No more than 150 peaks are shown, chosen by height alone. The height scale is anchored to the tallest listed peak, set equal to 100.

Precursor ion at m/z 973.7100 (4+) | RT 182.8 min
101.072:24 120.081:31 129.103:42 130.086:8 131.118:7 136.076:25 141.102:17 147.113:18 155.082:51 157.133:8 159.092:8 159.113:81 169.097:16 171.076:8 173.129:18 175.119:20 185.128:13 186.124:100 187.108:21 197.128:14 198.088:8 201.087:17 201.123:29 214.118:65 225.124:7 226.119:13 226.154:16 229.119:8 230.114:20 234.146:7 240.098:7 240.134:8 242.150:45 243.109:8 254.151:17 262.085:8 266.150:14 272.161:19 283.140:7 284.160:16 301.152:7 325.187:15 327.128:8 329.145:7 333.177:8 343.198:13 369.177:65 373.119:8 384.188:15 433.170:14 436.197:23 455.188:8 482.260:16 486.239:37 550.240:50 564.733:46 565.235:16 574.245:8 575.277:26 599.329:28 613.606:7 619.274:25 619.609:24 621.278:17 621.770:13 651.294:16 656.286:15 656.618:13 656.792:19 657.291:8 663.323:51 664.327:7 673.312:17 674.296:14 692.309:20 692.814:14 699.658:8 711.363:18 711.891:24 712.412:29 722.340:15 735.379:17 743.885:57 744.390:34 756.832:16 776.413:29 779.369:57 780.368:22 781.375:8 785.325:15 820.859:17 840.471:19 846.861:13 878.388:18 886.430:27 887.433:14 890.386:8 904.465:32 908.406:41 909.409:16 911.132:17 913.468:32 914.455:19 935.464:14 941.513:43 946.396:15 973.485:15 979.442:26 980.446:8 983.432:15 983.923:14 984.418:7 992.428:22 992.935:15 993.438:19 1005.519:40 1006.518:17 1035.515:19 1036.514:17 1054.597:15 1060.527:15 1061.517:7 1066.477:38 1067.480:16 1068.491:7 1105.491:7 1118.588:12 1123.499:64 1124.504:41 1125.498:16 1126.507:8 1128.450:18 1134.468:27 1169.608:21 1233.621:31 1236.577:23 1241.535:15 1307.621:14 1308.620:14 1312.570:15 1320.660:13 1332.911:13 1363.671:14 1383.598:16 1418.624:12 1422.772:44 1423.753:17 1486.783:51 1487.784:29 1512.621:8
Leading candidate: SVPGYDASGHVEDLAAEQN[Deamidated]TQITSIAIGSAEGFNQADK [35%] or SVPGYDASGHVEDLAAEQ[Deamidated]NTQITSIAIGSAEGFNQADK [25%] or SVPGYDASGHVEDLAAEQNTQ[Deamidated]ITSIAIGSAEGFNQADK [20%] or SVPGYDASGHVEDLAAEQNTQITSIAIGSAEGFNQADK selected as M+1 [10%]
Taxon: Homo sapiens
Peak labels for the first candidate: a2 = 159.113 | y11 = 1123.499 | y7 = 779.369 | int AIG = 242.150 | y1-H2O = 129.103 | y11 isotope = 1124.504 | y8 = 908.406 | y10 = 1066.477 | b5-H2O = 486.239 | immonium F = 120.081 | y5 = 575.277 | y9 = 979.442 | immonium Y = 136.076 | b6 = 619.274 | immonium Q = 101.072 | y12 = 1236.577 | y7 isotope = 780.368 | b2 = 187.108 | int SIA = 272.161 | y1 = 147.113 | int VPG = 254.151 | y8 isotope = 909.409 | y10 isotope = 1067.480 | b3 = 284.160 | y11 2nd isotope = 1125.498 | b2-H2O = 169.097 | y6 = 722.340 | int TQI-H2O = 325.187 | int PGYD = 433.170 | y13 isotope = 1308.620 | b3-H2O = 266.150 | y13 = 1307.621 | int TQI = 343.198 | y1-NH3 = 130.086 | y8-H2O = 890.386 | y9 isotope = 980.446 | y3 = 333.177 | y7 2nd isotope = 781.375 | y11 3rd isotope = 1126.507 | y11-H2O = 1105.491 | y10 2nd isotope = 1068.491 | int AEQ = 329.145

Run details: Derived from Homo sapiens. Conditions of this sample: material: peripheral blood mononuclear cells; treatment: untreated control; extract: nuclear proteins; method: Q Exactive LC-MS/MS. Fragmentation: HCD.